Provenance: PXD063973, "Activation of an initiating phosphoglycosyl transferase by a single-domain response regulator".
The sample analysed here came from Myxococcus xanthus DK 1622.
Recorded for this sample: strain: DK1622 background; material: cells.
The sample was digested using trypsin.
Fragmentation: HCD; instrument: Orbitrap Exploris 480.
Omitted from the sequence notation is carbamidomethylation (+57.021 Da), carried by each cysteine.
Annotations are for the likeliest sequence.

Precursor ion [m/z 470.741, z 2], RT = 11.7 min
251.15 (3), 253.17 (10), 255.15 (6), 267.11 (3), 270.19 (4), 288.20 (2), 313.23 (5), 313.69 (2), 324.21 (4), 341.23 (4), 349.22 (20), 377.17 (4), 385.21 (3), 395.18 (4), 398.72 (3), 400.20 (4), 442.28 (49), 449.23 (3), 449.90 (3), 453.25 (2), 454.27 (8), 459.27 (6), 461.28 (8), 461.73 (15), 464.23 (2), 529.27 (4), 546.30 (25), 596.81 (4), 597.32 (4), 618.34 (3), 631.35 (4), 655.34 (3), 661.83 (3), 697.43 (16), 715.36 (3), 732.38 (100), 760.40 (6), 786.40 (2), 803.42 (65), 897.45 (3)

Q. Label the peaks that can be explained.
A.
- 288.20: y2 +IR
- 459.27: y4 +GN
- 546.30: y5 +S
- 732.38: y6 +W
- 803.42: y7 +A
- 395.18: b3 +HAW
- 270.19: y2-H2O
- 529.27: y5-NH3
- 715.36: y6-NH3
- 377.17: b3-H2O
- 461.73: precursor-H2O^2

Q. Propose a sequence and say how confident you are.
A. HAWSGNIR
Conf.: 98%
Competing matches: none close

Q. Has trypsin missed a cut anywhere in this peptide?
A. None were missed.

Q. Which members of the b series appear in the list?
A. b3.

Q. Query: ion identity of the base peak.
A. Peak at m/z 732.38, assigned y6: the last 6 residues (WSGNIR), charge 1+.

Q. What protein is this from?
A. Sigma-54 dependent transcriptional regulator, Fis family (MXAN_5048, Q1D2C0), residues 371 to 378.